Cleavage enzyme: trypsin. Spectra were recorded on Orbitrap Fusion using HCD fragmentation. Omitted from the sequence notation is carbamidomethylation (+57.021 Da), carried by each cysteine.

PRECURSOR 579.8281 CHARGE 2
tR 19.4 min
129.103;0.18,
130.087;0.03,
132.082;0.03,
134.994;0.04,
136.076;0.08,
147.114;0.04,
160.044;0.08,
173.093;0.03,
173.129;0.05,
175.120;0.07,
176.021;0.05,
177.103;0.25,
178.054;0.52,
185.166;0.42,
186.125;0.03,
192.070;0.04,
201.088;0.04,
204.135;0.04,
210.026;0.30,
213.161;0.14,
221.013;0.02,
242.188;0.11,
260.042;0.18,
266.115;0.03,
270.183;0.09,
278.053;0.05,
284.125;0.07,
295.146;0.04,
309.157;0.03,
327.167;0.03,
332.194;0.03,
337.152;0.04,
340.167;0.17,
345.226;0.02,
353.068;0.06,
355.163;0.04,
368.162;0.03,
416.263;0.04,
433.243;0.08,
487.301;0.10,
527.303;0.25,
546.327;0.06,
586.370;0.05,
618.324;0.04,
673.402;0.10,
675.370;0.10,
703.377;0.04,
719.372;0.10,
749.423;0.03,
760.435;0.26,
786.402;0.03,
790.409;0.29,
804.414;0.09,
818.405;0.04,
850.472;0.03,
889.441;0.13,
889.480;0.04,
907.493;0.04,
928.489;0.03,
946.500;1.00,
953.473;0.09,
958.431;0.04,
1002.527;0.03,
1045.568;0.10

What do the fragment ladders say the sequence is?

The precursor sits at m/z 579.8281 with charge 2+, so the neutral mass is 1157.642 Da.

Here is the y series, read from the C-terminus and starting from water plus a proton (19.018):
y1 175.120: +156.102 = R
y3 345.226: +170.106 = maybe A + V, or G + L/I; order not shown
y4 416.263: +71.037 = A
y5 487.301: +71.038 = A
y6 586.370: +99.069 = V
y7 673.402: +87.032 = S
y8 760.435: +87.033 = S
y9 889.480: +129.045 = E
y10 946.500: +57.020 = G
y11 1045.568: +99.068 = V
Whole peptide (MH+) minus the last y ion: 113.08 = L/I

b ions: N-terminus first, starting mass one proton (1.007):
b2 213.161: +212.154 = maybe L/I + V; order not shown
b3 270.183: +57.022 = G

Result: LVGESSVAA{170.106}R, incomplete where a mass is shown. L is written for L/I.

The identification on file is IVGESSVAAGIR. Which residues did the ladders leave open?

170.106 Da is GI, whose residues add up to 170.106.
Whole peptide: calculated 1157.640 Da, measured 1157.642.

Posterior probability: 0.99
Labelled peaks: 175.120 -> y(1)+ +R, 345.226 -> y(3)+ +GI, 416.263 -> y(4)+ +A, 487.301 -> y(5)+ +A, 586.370 -> y(6)+ +V, 673.402 -> y(7)+ +S, 760.435 -> y(8)+ +S, 889.480 -> y(9)+ +E, 946.500 -> y(10)+ +G, 1045.568 -> y(11)+ +V, 213.161 -> b(2)+ +IV, 270.183 -> b(3)+ +G, 928.489 -> y(10)-H2O+, 185.166 -> a(2)+, 242.188 -> a(3)+